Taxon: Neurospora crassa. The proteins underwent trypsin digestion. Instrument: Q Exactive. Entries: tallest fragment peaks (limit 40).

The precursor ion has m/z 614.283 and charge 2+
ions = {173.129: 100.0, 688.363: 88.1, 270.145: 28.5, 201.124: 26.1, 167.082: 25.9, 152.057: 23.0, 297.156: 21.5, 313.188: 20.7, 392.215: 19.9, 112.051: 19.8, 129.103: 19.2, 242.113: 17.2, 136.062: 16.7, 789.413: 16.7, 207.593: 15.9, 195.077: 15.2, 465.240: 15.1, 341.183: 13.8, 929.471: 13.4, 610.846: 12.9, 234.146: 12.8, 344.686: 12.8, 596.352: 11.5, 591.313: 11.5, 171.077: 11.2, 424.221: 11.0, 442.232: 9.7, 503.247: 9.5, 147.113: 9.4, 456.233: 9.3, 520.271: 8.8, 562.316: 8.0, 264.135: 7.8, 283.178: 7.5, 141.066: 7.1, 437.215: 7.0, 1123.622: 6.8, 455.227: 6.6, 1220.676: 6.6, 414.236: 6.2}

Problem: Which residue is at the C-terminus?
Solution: Lysine, i.e. K.

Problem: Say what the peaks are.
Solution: 129.103 (y1-H2O), 147.113 (y1), 173.129 (a2), 201.124 (b2), 234.146 (y2), 270.145 (b3-H3PO4), 297.156 (int. PAQ), 341.183 (b4-H3PO4), 344.686 (y7²⁺), 392.215 (y4), 442.232 (b5-H3PO4), 455.227 (int. PAQSA), 465.240 (y10-H3PO4²⁺), 503.247 (y5-NH3), 520.271 (y5), 591.313 (y6), 688.363 (y7), 789.413 (y8), 929.471 (y10-H3PO4)

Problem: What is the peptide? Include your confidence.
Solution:
1. SLS[Phospho]ATPAQSASK - high, 99%